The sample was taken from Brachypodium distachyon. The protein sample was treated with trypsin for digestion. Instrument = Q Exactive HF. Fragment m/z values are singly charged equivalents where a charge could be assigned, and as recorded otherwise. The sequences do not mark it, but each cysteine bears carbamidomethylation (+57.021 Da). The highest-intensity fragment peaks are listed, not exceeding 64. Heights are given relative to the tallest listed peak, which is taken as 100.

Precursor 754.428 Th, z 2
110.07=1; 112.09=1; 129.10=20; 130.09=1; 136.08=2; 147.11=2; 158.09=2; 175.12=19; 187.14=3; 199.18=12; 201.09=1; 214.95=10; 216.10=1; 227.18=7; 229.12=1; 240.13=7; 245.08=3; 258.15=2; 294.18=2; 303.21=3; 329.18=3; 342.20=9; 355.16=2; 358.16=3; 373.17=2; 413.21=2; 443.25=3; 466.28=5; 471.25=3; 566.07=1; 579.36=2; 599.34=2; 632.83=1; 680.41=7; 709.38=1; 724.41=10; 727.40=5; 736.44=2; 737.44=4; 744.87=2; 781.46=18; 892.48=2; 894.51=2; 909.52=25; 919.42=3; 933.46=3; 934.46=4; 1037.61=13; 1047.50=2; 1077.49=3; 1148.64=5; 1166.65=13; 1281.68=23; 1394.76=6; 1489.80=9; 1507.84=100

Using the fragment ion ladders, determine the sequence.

Precursor (2+) at m/z 754.428: neutral mass 1506.841 Da.

With water plus a proton (19.018) as the starting point, the y ladder from the C-terminus reads:
y1 175.12: +156.10 = R
y2 303.21: +128.09 = K
y3 466.28: +163.07 = Y
y4 579.36: +113.08 = L/I
y5 680.41: +101.05 = T
y6 781.46: +101.05 = T
y7 909.52: +128.06 = Q
y8 1037.61: +128.09 = K
y9 1166.65: +129.04 = E
y10 1281.68: +115.03 = D
y11 1394.76: +113.08 = L/I
Remaining mass between the last y ion and MH+: 113.09 = L/I

b-ion series, N-terminus onward, starting at 1.007 (a proton):
b2 227.18: +226.17 = tentatively L/I + L/I
b3 342.20: +115.02 = D
b4 471.25: +129.05 = E
b5 599.34: +128.09 = K
b6 727.40: +128.06 = Q

The matching peptide is LLDEKQTTIYKR; 1506.841 Da is its calculated mass. Note that the steps do not separate L from I.

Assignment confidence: very high
Explained peaks:
m/z 175.12: y1
m/z 303.21: y2
m/z 466.28: y3
m/z 579.36: y4
m/z 680.41: y5
m/z 781.46: y6
m/z 909.52: y7
m/z 1037.61: y8
m/z 1166.65: y9
m/z 1281.68: y10
m/z 1394.76: y11
m/z 227.18: b2
m/z 342.20: b3
m/z 471.25: b4
m/z 599.34: b5
m/z 727.40: b6
m/z 158.09: y1-NH3
m/z 892.48: y7-NH3
m/z 1148.64: y9-H2O
m/z 632.83: y10-NH3++
m/z 709.38: b6-H2O
m/z 199.18: a2
m/z 443.25: a4
m/z 1507.84: precursor
m/z 229.12: internal-LD
m/z 240.13: internal-EK-H2O
m/z 245.08: internal-DE
m/z 258.15: internal-EK
m/z 355.16: internal-DEK-H2O
m/z 358.16: internal-LDE
m/z 373.17: internal-DEK
m/z 112.09: imm R-NH3
m/z 136.08: imm Y